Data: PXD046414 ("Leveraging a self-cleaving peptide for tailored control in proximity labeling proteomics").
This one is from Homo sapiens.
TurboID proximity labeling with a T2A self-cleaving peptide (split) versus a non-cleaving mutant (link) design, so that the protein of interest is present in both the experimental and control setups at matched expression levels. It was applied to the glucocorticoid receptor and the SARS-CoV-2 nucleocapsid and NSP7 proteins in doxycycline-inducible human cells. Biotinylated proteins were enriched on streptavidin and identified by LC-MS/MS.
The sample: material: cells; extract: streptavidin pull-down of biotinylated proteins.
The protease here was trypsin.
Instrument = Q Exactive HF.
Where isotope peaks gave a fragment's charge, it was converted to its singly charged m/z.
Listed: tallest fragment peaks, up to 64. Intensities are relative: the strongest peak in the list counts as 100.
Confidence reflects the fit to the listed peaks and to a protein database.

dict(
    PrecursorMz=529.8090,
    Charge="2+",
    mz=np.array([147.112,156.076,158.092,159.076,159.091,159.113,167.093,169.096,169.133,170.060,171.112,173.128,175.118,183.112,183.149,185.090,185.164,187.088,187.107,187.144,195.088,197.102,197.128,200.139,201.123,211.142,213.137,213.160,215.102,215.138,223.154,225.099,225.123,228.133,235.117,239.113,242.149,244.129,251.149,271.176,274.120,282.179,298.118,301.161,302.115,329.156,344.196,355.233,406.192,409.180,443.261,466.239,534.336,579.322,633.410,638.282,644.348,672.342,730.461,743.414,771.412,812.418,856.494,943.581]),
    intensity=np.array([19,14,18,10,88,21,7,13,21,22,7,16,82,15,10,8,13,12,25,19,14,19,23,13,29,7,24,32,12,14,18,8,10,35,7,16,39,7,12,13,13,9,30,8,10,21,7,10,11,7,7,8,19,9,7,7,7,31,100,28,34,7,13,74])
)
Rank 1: DGRPVFVIR (99%)
Matched intensity: 37% | Cleavages seen: 7 of 8 | Protein match: Histone-lysine N-methyltransferase 2C (KMT2C, Q8NEZ4) | Residues: 4606-4614 | Order not shown by the fragments: G2-R3
Fragment ions: 158.092 (y1-NH3), 175.118 (y1), 271.176 (y2-NH3), 301.161 (a3), 329.156 (b3), 344.196 (int(PVF)), 409.180 (b4-NH3), 443.261 (int(PVFV)), 534.336 (y4), 633.410 (y5), 644.348 (a6), 672.342 (b6), 730.461 (y6), 743.414 (a7), 771.412 (b7), 943.581 (y8)